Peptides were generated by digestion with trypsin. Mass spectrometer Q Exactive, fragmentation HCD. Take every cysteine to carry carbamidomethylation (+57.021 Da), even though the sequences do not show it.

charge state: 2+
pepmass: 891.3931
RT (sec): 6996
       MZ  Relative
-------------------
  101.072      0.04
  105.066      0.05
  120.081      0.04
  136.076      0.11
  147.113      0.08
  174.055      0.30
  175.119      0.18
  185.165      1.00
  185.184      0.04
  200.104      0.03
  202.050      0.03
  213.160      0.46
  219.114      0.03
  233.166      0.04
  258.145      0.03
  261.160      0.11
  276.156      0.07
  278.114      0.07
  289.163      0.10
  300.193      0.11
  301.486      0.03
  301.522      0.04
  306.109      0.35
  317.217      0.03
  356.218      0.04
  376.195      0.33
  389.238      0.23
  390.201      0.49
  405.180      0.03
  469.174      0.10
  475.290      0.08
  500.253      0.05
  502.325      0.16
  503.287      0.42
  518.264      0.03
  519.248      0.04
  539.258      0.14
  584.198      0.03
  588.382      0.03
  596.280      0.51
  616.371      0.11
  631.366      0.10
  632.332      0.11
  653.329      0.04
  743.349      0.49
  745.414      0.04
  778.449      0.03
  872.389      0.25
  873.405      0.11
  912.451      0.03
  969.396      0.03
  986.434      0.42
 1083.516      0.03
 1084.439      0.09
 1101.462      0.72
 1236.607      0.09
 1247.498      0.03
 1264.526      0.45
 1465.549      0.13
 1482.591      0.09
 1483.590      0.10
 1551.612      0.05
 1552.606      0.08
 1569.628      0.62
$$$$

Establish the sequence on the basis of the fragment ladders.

Precursor (2+) at m/z 891.3931: neutral mass 1780.772 Da.

y ions: C-terminus first, starting mass water plus a proton (19.018):
y1 175.119: +156.101 = R
y2 289.163: +114.044 = N
y3 376.195: +87.032 = S
y4 539.258: +163.063 = Y
y5 596.280: +57.022 = G
y6 743.349: +147.069 = F
y7 872.389: +129.040 = E
y8 986.434: +114.045 = N
y9 1101.462: +115.028 = D
y10 1264.526: +163.064 = Y
y 1482.591: +218.065 = perhaps A + M(+15.99), or M + S (order unknown)
y 1569.628: +87.037 = S
Spacing between the final y ion and MH+: 212.15 = perhaps L/I + V (order unknown)

b ions in order from the N-terminus, measured from a proton (1.007):
b2 213.160: +212.153 = perhaps L/I + V (order unknown)
b3 300.193: +87.033 = S
b 518.264: +218.071 = perhaps A + M(+15.99), or M + S (order unknown)

The steps fix <gap 212.153>S<gap 218.071>YDNEFGYSNR, where a mass stands for residues that they leave open.

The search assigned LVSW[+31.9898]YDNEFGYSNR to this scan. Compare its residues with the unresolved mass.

Gap 212.153 -> LV (212.152)
Gap 218.071 -> W[+31.9898] (218.069)
The peptide's calculated mass is 1780.769 Da.

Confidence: 0.90
Fragment ions:
a2 185.165
y9 1101.462
y12 1569.628
y5 596.280
y6 743.349
b2 213.160
y10 1264.526
y8 986.434
internal SW[+31.9898] 306.109
y3 376.195
y7 872.389
y1 175.119
y4 539.258
immonium Y 136.076
b3 300.193
y2 289.163
y11 13C 1483.590
internal SW[+31.9898]Y 469.174
y11 1482.591
y9-NH3 1084.439
y12-NH3 1552.606
internal SW[+31.9898]-CO 278.114
b4-H2O 500.253
y12-H2O 1551.612
immonium F 120.081
y10-NH3 1247.498
internal VSW[+31.9898] 405.180
b4 518.264
internal SW[+31.9898]YD 584.198